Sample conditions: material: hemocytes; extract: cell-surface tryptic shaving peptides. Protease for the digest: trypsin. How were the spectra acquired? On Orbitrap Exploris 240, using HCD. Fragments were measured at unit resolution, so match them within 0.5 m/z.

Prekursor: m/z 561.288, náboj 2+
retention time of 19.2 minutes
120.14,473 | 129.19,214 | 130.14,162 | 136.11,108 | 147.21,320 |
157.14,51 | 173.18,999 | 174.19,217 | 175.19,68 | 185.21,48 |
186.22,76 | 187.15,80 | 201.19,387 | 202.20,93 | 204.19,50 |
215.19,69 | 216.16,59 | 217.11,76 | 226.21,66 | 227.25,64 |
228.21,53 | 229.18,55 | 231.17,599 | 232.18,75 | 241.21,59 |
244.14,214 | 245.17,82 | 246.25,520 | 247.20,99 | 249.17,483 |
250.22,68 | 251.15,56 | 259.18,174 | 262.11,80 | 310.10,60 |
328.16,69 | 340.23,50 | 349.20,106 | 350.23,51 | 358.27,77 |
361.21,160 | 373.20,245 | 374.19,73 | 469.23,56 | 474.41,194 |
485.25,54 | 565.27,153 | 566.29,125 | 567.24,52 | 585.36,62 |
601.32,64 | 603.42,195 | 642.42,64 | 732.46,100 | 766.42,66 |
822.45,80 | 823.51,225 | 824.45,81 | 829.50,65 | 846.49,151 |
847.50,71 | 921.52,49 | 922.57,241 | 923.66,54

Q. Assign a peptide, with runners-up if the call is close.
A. SIVGSLTDSDK (prob. 99%)

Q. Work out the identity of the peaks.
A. a2 (173.18), b2 (201.19), y1 (147.21), y1-H2O (129.19), y2-H2O (244.14), y5 (565.27), y3 (349.20), y2 (262.11), y8 (822.45), y9 (921.52)

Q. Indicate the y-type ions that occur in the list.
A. y1, y2, y3, y5, y8 and y9.

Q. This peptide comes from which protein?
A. Laminin subunit beta-2 (LOC726736, A0A7M7H5U2), residues 1563 to 1573.

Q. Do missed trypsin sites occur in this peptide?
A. None were missed.